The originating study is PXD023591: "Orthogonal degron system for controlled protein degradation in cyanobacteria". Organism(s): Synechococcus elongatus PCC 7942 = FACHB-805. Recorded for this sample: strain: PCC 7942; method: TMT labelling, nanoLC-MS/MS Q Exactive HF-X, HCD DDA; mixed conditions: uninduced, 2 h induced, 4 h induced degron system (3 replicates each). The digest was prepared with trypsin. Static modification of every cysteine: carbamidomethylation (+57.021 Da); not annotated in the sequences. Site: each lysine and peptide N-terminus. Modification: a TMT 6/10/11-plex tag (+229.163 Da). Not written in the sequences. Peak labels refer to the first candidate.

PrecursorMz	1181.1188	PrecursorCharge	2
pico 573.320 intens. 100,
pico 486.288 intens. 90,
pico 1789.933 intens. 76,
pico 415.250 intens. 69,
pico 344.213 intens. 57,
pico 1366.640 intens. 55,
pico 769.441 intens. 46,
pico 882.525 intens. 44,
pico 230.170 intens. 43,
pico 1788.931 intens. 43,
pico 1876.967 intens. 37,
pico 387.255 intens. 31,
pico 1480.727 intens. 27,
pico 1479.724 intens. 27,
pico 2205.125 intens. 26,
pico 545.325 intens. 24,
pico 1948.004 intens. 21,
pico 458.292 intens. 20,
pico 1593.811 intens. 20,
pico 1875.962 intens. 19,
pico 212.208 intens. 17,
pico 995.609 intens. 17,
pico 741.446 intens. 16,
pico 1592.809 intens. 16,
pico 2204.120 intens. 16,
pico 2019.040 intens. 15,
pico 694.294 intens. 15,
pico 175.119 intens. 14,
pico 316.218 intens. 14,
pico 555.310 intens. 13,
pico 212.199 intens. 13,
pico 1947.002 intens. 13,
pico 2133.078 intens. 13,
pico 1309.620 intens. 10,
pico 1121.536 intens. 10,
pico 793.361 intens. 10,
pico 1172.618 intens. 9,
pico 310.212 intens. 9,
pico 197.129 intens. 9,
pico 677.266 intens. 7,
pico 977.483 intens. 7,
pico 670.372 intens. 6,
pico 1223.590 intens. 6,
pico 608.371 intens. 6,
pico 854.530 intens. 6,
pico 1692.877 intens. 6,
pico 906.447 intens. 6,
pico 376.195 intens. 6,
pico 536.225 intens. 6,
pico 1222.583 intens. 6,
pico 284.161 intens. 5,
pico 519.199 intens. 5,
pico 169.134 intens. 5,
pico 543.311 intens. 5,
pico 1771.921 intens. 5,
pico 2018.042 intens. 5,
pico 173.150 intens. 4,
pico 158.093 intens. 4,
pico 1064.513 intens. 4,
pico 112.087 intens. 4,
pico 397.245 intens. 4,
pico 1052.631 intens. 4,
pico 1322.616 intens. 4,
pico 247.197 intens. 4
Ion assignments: 175.119: y1; 376.195: y4; 536.225: y5; 694.294: y7; 793.361: y8; 906.447: y9; 977.483: y10; 1064.513: y11; 1121.536: y12; 1222.583: y13; 1309.620: y14; 1366.640: y15; 1479.724: y16; 1592.809: y17; 1788.931: y19; 1875.962: y20; 1947.002: y21; 2018.042: y22; 344.213: b1; 415.250: b2; 486.288: b3; 573.320: b4; 670.372: b5; 769.441: b6; 882.525: b7; 995.609: b8; 1052.631: b9; 158.093: y1-NH3; 519.199: y5-NH3; 677.266: y7-NH3; 555.310: b4-H2O; 316.218: a1; 387.255: a2; 458.292: a3; 545.325: a4; 741.446: a6; 854.530: a7; 1172.618: prec-NH3(2+); 169.134: int. PV-CO; 197.129: int. PV; 284.161: int. SPV; 310.212: int. PVL; 397.245: int. SPVL; 112.087: imm R-NH3; 230.170: tag ion; 1223.590: y13 M+1; 1480.727: y16 M+1; 1593.811: y17 M+1; 1789.933: y19 M+1; 1876.967: y20 M+1; 1948.004: y21 M+1
Candidate peptides:
1. NAASPVLIGSTGSALVGTCGGSR (confidence 99%)
Mods: only the fixed ones
Formula: C95[13C]4H170N29[15N]O34S
Theoretical neutral mass: 2360.2321 Da
Mass error: -3.8 ppm
Share of listed intensity explained: 89%
Backbone bonds with an ion: 19 of 22
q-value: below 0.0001
Organism: Synechococcus elongatus
Measured neutral mass: 2360.223 Da